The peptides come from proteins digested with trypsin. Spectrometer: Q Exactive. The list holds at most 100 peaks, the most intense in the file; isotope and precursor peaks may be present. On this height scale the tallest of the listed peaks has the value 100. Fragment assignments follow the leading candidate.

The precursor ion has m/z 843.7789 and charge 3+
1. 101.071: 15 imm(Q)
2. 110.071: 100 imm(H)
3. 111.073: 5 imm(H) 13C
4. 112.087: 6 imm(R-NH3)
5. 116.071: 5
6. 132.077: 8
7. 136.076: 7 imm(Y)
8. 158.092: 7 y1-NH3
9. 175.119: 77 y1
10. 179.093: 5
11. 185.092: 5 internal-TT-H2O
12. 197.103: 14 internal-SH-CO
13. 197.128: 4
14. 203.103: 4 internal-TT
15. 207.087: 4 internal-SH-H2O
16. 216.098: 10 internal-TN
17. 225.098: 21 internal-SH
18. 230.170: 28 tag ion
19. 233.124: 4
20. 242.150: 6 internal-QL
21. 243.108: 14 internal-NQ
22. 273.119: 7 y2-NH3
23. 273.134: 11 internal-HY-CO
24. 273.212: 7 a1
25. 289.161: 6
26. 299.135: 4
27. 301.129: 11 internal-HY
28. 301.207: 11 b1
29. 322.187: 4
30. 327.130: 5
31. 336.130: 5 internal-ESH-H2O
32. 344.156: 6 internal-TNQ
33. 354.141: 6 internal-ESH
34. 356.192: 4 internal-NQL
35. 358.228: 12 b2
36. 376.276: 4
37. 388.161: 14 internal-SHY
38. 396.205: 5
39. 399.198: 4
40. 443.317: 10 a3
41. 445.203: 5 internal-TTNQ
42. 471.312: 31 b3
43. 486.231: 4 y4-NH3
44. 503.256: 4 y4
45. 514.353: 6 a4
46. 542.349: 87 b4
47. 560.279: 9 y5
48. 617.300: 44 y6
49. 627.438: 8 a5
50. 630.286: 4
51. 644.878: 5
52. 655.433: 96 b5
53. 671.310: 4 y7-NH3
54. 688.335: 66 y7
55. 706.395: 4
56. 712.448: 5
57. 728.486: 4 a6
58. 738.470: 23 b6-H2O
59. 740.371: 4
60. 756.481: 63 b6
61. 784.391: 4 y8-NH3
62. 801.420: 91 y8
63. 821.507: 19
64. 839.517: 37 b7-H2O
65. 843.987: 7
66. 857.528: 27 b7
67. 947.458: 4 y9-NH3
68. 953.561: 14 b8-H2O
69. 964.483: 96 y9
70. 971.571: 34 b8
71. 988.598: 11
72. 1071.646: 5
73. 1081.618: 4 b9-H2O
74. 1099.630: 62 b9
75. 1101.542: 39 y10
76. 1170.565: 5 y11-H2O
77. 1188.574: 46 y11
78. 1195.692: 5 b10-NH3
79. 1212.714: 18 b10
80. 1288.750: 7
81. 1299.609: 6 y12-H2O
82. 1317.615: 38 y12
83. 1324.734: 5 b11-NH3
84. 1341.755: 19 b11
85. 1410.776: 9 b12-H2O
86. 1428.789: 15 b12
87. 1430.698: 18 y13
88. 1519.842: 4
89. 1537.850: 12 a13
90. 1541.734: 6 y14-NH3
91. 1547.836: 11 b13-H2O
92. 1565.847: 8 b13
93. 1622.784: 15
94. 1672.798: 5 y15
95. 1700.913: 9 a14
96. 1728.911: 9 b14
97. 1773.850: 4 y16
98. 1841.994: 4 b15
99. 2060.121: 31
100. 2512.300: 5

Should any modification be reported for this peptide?
Yes. Present: a TMT 6/10/11-plex tag on the N-terminus.

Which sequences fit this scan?
(tmt)-AGLALTTNQLESHYLAGGNVDR, probability 0.99